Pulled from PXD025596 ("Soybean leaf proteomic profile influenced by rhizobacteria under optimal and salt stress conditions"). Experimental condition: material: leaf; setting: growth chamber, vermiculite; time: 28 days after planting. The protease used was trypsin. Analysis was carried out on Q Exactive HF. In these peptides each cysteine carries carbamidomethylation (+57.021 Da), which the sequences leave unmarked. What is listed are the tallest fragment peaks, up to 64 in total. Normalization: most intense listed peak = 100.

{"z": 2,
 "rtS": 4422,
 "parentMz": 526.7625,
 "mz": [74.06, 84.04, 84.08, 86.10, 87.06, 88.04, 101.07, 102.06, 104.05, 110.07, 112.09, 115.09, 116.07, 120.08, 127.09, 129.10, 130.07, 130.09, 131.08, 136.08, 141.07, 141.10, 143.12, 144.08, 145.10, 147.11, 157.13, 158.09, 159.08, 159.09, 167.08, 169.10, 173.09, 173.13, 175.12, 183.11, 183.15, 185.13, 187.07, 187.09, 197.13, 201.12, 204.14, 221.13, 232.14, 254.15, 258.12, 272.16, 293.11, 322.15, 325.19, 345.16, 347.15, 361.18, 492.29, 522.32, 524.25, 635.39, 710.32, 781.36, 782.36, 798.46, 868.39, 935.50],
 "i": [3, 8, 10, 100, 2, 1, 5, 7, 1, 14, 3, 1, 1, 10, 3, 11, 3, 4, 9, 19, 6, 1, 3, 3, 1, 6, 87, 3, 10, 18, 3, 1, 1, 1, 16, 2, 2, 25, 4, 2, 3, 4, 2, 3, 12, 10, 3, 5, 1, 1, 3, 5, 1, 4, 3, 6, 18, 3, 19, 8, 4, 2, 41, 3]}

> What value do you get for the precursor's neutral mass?
1051.510 Da, which is the difference m/z − 1.00728 multiplied by 2.

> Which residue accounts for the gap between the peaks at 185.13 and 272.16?
A difference of 87.03 is observed; it matches serine (S), residue mass 87.03.

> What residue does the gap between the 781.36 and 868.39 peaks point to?
Spacing 87.03 -> serine (S), residue mass 87.03.

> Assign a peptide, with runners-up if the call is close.
AISAWYEGR
Confidence: 99%
Close rivals: none

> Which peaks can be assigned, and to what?
imm(E-H2O) (84.04); imm(L/I) (86.10); imm(E) (102.06); imm(R-NH3) (112.09); SA-CO internal (131.08); imm(Y) (136.08); SA-H2O internal (141.07); a2 (157.13); y1-NH3 (158.09); SA internal (159.08); imm(W) (159.09); IS-CO internal (173.13); y1 (175.12); IS-H2O internal (183.11); b2 (185.13); EG internal (187.07); IS internal (201.12); y2 (232.14); b3-H2O (254.15); AW internal (258.12); b3 (272.16); YE internal (293.11); b4-H2O (325.19); SAW internal (345.16); y5-NH3(2+) (347.15); y3 (361.18); y4 (524.25); y5 (710.32); y6 (781.36); y7 (868.39)